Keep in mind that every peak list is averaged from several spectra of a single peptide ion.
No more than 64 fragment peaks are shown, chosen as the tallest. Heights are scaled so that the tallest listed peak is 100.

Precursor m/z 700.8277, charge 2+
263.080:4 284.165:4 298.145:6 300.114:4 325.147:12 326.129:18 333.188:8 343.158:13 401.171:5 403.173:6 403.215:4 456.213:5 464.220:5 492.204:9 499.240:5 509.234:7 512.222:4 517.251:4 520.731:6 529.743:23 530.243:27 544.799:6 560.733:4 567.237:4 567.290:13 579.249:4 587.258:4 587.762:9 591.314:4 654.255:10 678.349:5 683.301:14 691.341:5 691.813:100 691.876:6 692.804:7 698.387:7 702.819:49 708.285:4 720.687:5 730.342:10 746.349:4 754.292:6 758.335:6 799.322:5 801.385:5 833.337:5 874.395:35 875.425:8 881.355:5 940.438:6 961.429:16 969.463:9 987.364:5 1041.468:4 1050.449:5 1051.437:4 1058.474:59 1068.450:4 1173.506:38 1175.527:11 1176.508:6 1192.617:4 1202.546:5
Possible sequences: {"QVDPSGSYFSWK": "99%"}
Modifications: none
Elemental formula: C65H89N15O20
Intensity explained: 62%
Backbone bonds with an ion: 7 of 11
Order not fixed by the main ion series: Q1-V2, G6-S7, F9-S10, W11-K12
Interpreted peaks: 300.11 -> internal DPS | 325.15 -> b3-H2O | 326.13 -> b3-NH3 | 333.19 -> y2 | 343.16 -> b3 | 492.20 -> internal PSGSY | 509.23 -> b5-H2O | 520.73 -> y9-H2O 2+ | 529.74 -> y9 2+ | 530.24 -> y9 2+ 13C | 567.24 -> b6-NH3 | 567.29 -> y4 | 587.26 -> y10 2+ | 654.26 -> b7-NH3 | 691.81 -> parent-H2O 2+ | 730.34 -> y5 | 874.40 -> y7 | 961.43 -> y8 | 1041.47 -> y9-NH3 | 1050.45 -> b10-H2O | 1051.44 -> b10-NH3 | 1058.47 -> y9 | 1068.45 -> b10 | 1173.51 -> y10

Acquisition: The sample originates from Zea mays. Note that fragmentation was by CID.